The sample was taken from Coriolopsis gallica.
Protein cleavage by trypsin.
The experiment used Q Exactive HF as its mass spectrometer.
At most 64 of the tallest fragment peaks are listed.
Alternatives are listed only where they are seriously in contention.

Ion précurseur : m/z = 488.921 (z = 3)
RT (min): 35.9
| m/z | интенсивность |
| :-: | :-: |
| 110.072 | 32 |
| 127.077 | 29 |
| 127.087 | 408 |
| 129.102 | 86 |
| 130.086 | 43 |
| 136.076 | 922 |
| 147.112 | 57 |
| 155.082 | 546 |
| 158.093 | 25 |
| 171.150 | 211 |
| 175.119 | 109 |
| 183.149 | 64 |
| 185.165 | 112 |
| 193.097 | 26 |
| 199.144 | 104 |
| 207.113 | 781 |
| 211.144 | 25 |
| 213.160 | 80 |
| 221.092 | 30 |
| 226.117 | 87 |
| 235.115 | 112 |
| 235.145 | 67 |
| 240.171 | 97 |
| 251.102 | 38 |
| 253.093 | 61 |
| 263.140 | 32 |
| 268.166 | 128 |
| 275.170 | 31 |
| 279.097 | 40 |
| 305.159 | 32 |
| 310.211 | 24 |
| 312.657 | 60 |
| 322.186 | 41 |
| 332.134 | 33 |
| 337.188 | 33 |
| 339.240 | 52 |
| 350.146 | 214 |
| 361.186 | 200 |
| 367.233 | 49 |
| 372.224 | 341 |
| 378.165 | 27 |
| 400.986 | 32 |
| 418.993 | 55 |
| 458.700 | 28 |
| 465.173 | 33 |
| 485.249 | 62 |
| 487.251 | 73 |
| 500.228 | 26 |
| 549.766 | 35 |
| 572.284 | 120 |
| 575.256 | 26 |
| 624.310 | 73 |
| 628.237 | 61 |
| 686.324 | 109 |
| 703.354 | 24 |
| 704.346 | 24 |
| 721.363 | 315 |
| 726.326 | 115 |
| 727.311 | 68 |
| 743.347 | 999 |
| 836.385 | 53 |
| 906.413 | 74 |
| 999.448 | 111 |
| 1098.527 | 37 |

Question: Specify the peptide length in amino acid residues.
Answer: A total of 13 residues.

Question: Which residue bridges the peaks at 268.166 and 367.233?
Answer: Observed difference: 99.067. Matching residue: valine (V). Residue mass: 99.068.

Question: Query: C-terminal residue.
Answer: K (lysine).

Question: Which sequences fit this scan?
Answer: GPIVVYDPHDPQK, 0.99

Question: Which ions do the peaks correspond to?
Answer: y1 147.112, y2 275.170, y3 372.224, y4 487.251, y5 624.310, y5^2+ 312.657, y6 721.363, y6^2+ 361.186, y7 836.385, y8 999.448, y8^2+ 500.228, y9 1098.527, y9^2+ 549.766, b2 155.082, b3 268.166, b4 367.233, y1-H2O 129.102, y1-NH3 130.086, y6-H2O 703.354, a2 127.087, a3 240.171, a4 339.240, internal VV-CO 171.150, internal PI-CO 183.149, internal IV-CO 185.165, internal VV 199.144, internal PI 211.144, internal IV 213.160, internal PQ 226.117, internal PH 235.115, internal VY-CO 235.145, internal YD-CO 251.102, internal HD 253.093, internal VY 263.140, internal YD 279.097, internal PIV 310.211, internal DPH 350.146, internal VYD 378.165, internal DPHD 465.173, internal PHDPQ 575.256, imm H 110.072, imm Y 136.076